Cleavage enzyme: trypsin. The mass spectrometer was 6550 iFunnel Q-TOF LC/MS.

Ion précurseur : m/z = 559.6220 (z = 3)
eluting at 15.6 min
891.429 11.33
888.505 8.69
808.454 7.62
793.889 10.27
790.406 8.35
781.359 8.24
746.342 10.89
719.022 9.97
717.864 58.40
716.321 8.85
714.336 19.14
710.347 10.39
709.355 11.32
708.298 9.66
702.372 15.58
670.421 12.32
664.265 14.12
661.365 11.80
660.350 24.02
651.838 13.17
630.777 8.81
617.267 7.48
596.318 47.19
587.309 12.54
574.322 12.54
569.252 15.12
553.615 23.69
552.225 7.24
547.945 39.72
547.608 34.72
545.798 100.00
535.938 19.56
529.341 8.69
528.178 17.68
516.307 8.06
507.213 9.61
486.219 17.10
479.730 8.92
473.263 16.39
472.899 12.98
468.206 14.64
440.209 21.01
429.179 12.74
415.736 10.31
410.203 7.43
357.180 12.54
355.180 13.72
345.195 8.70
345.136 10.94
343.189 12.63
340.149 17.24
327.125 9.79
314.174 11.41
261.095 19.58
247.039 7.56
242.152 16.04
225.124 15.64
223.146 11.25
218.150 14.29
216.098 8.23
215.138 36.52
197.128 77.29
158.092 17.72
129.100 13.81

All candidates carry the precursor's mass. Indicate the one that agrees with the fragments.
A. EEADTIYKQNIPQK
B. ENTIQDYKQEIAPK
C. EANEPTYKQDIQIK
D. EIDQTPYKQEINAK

EIDQTPYKQEINAK, candidate D. Count of matched b and y ions: 0 for A, 1 for B, 0 for C and 10 for D.

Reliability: secure, 99%
Marked peaks: 545.798 [y9²⁺] | 717.864 [y12²⁺] | 596.318 [y10²⁺] | 215.138 [a2] | 660.350 [y11²⁺] | 553.615 [precursor-H2O³⁺] | 340.149 [b3-H2O] | 486.219 [b4] | 225.124 [b2-H2O] | 702.372 [y6] | 569.252 [b5-H2O] | 468.206 [b4-H2O] | 218.150 [y2] | 651.838 [y11-NH3²⁺] | 574.322 [y5] | 587.309 [y10-H2O²⁺] | 709.355 [y12-NH3²⁺] | 223.146 [y4²⁺] | 415.736 [y7²⁺] | 479.730 [b8-NH3²⁺]